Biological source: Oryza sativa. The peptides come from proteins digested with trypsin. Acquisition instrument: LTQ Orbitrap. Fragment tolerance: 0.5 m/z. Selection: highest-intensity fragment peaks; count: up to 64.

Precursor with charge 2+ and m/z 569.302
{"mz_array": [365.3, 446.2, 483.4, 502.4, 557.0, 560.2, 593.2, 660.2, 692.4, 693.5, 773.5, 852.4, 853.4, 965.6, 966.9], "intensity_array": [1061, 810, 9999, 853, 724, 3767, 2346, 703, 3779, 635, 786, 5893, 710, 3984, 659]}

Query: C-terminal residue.
K = lysine.

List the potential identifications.
TALC(cam)VDLFAK (prob. 0.99)

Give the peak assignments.
365.3 → y3 +FAK
593.2 → y5 +DL
692.4 → y6 +V
852.4 → y7 +C(cam)
965.6 → y8 +L
483.4 → y8++
446.2 → b4
660.2 → b6 +VD
773.5 → b7 +L
560.2 → p-H2O++
693.5 → y6 13C
853.4 → y7 13C

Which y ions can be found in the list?
y3, y5, y6, y7 and y8.

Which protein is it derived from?
Os02g0793100 protein (Os02g0793100, Q6K9K8), residues 405 to 414 (shared; other genes: 4).

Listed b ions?
b4, b6 and b7.